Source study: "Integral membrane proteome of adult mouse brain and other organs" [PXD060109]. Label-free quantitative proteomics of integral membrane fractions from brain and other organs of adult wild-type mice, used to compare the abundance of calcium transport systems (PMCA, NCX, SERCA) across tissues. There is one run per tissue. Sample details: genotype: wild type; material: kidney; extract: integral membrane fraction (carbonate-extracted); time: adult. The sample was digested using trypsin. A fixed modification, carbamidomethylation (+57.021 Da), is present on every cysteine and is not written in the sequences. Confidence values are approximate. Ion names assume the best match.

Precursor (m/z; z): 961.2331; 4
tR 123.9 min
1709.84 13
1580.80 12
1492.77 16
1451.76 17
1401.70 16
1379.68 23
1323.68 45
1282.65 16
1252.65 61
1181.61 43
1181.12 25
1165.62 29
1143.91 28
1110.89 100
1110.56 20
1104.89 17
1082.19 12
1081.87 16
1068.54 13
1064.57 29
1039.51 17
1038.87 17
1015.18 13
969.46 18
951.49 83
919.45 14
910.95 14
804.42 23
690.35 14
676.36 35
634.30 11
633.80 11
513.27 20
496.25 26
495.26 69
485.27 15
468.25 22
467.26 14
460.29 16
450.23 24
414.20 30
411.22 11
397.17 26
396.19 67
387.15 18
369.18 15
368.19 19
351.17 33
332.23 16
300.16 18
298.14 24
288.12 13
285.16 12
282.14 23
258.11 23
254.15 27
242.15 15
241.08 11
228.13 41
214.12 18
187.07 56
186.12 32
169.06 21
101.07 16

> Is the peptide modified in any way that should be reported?
No, nothing to report.

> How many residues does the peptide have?
Its length is 35 residues.

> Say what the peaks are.
332.23: y3
460.29: y4
676.36: y6
804.42: y7
951.49: y8
1064.57: y9
1165.62: y10
1252.65: y11
1323.68: y12
1451.76: y13
1580.80: y14
1709.84: y15
919.45: y16++
1181.12: y21++
1110.56: y30+++
1181.61: y32+++
187.07: b2
300.16: b3
414.20: b4
513.27: b5
910.95: y16-NH3++
169.06: b2-H2O
282.14: b3-H2O
396.19: b4-H2O
397.17: b4-NH3
495.26: b5-H2O
496.25: b5-NH3
485.27: a5
186.12: int GK
214.12: int NV
228.13: int LN
242.15: int LQ
258.11: int QE
285.16: int GLN
288.12: int SEA
298.14: int PEA
387.15: int QEE
411.22: int PEAL
101.07: Q immonium

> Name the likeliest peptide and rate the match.
EGLNVSEALQTHTTPEALIQEEQASTIFQSEQGKK, secure

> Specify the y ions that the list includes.
y3, y4, y6, y7, y8, y9, y10, y11, y12, y13, y14, y15, y16, y21, y30 and y32.

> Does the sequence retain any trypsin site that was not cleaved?
Cleavage was missed after K34, for a total of 1.